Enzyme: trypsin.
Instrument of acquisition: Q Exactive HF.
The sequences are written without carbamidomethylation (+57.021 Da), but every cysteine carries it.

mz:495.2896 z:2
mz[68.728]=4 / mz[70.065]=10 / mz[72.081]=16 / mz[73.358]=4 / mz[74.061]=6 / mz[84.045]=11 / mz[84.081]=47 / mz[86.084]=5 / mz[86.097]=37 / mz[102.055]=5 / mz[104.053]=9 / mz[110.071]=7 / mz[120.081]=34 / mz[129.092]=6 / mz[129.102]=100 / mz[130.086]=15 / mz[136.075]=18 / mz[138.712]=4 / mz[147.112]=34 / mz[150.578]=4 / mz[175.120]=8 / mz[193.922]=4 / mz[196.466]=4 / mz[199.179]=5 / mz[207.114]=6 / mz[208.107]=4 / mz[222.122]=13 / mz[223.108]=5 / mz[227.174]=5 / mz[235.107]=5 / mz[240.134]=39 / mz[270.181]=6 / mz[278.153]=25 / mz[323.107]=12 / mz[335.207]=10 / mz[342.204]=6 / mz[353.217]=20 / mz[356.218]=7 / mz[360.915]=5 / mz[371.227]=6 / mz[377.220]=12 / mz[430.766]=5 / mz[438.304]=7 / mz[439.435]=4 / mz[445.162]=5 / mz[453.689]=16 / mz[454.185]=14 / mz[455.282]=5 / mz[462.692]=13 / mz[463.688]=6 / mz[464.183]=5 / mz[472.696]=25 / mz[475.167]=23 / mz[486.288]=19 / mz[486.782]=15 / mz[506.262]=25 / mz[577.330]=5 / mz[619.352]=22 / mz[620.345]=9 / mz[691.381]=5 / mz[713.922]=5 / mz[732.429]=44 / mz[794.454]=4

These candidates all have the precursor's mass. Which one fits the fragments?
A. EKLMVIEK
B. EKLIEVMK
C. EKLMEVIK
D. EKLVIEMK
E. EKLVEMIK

EKLIEVMK, listed as B.

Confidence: confident, 99%
Marked peaks: y1-H2O (129.10), imm K-NH3 (84.08), y6 (732.43), b2-H2O (240.13), imm L/I (86.10), y1 (147.11), y2 (278.15), y4 (506.26), y5 (619.35), b3-H2O (353.22), imm V (72.08), y1-NH3 (130.09), y3 (377.22), imm E-H2O (84.05), imm M (104.05), internal-LIE (356.22), b3 (371.23), internal-LI-CO (199.18), a1 (102.06), internal-LIEV (455.28), y7 2+ (430.77), internal-LI (227.17)